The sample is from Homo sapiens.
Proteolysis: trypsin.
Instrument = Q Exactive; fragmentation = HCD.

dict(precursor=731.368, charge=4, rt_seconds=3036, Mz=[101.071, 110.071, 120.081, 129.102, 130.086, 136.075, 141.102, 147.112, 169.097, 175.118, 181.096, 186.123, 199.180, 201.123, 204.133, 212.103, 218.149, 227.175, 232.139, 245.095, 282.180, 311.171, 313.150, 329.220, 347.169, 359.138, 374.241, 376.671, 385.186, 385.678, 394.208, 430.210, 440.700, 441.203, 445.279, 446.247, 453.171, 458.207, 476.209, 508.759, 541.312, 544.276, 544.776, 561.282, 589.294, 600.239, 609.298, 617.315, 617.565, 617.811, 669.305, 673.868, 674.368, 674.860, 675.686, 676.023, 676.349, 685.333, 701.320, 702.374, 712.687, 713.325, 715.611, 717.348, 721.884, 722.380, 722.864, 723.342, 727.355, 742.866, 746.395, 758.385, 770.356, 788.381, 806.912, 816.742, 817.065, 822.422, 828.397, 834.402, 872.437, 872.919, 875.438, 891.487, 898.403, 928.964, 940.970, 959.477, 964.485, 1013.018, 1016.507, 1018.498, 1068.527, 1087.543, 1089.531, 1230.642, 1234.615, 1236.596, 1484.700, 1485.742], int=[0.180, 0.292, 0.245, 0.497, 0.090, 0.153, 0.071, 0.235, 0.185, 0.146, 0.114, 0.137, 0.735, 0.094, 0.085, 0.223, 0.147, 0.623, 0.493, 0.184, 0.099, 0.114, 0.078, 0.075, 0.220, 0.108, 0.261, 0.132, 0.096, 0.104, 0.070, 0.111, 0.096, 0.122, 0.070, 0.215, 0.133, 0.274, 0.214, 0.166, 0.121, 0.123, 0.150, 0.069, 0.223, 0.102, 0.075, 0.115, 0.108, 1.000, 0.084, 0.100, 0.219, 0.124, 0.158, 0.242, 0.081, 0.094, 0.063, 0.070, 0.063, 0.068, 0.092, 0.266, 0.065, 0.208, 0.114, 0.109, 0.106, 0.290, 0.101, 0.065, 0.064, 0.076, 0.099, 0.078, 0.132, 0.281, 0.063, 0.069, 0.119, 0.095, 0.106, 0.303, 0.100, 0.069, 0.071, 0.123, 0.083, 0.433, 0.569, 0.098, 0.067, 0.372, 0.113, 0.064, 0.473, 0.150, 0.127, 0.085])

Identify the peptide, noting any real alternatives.
M[Oxidation]PNVPNTQPAIMKPTEEHPAYTQIAK, 99%

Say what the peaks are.
  101.071 imm(Q)
  110.071 imm(H)
  129.102 y1-H2O
  130.086 y1-NH3
  136.075 imm(Y)
  147.112 y1
  181.096 b2-CH4SO
  201.123 y2-NH3
  218.149 y2
  245.095 b2
  282.180 internal PAI
  311.171 internal PNV
  313.150 internal PNT
  359.138 b3
  394.208 b4-CH4SO
  430.210 a4
  446.247 y8++
  458.207 b4
  541.312 internal PAIMK
  609.298 internal PNTQPA
  669.305 b6
  675.686 y18+++
  676.023 y18+++ M+1
  685.333 y12-H2O++
  742.866 y13++
  770.356 b7
  788.381 b21+++
  806.912 y14++
  822.422 y22+++
  872.437 y15++
  891.487 y8
  898.403 b8
  964.485 y17++
  1013.018 y18++
  1068.527 y19-NH3++

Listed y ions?
y1, y2, y8, y13, y14, y15, y17, y18 and y22.

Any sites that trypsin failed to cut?
No site was missed.